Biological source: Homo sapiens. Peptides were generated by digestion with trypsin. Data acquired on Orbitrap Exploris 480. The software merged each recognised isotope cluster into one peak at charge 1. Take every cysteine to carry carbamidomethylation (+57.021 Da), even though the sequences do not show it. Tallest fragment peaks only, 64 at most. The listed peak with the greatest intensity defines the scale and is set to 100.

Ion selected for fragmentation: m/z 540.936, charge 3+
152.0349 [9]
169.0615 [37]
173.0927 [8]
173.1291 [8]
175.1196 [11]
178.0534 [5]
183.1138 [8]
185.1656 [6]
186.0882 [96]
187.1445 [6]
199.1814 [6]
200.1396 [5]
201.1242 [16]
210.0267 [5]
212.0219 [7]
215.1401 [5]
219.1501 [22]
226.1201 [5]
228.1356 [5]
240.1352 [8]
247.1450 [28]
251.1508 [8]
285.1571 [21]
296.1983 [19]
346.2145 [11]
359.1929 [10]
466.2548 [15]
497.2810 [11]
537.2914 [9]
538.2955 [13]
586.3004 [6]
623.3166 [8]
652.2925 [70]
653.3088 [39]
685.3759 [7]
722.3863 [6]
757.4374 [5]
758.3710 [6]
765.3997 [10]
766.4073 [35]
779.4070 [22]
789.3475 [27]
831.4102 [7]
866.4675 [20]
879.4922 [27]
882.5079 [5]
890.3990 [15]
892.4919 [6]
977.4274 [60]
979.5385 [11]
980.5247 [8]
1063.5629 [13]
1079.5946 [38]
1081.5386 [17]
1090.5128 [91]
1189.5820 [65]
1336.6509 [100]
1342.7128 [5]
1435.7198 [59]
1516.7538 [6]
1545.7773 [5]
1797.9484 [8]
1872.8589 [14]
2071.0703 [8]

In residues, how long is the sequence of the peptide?
Peptide length = 14 residues.

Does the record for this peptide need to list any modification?
Negative.

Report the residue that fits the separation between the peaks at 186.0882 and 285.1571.
Observed difference: 99.0689. Matching residue: valine (V). Residue mass: 99.0684.

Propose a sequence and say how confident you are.
GQVFVLSTHPYGCR (99%)

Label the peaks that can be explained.
175.1196  y1
652.2925  y5
789.3475  y6
890.3990  y7
977.4274  y8
1090.5128  y9
1189.5820  y10
1336.6509  y11
1435.7198  y12
186.0882  b2
285.1571  b3
1545.7773  y13-H2O
169.0615  b2-NH3
173.1291  int LS-CO
183.1138  int LS-H2O
200.1396  int QV-CO
201.1242  int LS
219.1501  int VF-CO
228.1356  int QV
247.1450  int VF
346.2145  int VFV

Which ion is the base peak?
m/z 1336.6509 is labelled y11, which refers to the last 11 residues (FVLSTHPYGCR), charge 1+.

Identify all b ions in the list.
b2 and b3.

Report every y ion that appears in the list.
y1, y5, y6, y7, y8, y9, y10, y11 and y12.

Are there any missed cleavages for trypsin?
None present.